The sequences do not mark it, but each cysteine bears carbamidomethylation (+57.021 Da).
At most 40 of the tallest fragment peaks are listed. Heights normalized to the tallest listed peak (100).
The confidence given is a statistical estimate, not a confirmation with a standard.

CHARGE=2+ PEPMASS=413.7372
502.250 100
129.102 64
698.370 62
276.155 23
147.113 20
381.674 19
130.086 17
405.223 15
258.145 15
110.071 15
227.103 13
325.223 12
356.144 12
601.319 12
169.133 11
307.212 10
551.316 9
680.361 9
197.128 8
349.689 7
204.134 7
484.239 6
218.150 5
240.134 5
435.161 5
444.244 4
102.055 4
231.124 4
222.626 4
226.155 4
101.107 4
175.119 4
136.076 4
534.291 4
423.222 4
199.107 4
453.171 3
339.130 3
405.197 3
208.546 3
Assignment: KPVPEEK
Chance of being right: 0.99
PTMs: none; Theoretical neutral mass: 825.4596 Da; From protein: Titin (TTN, Q8WZ42)
Peak identities: 147.113 [y1 +K]; 276.155 [y2 +E]; 405.197 [y3 +E]; 502.250 [y4 +P]; 601.319 [y5 +V]; 698.370 [y6 +P]; 349.689 [y6^2]; 226.155 [b2 +KP]; 325.223 [b3 +V]; 551.316 [b5 +PE]; 680.361 [b6 +E]; 129.102 [y1-H2O]; 130.086 [y1-NH3]; 258.145 [y2-H2O]; 484.239 [y4-H2O]; 307.212 [b3-H2O]; 534.291 [b5-NH3]; 101.107 [a1]; 405.223 [p-NH3^2]; 169.133 [int(PV-CO)]; 197.128 [int(PV)]; 199.107 [int(PE-CO)]; 227.103 [int(PE)]; 356.144 [int(PEE)]; 423.222 [int(PVPE)]; 102.055 [E immonium]

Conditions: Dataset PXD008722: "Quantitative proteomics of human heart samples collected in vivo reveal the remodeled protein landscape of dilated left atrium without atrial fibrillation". The sample was sourced from Homo sapiens. The sample: material: right atrium biopsy; clinical group: mitral valve regurgitation; fraction: 2. The enzyme used for digestion was trypsin. The spectra come from Q Exactive, and fragmentation was by HCD.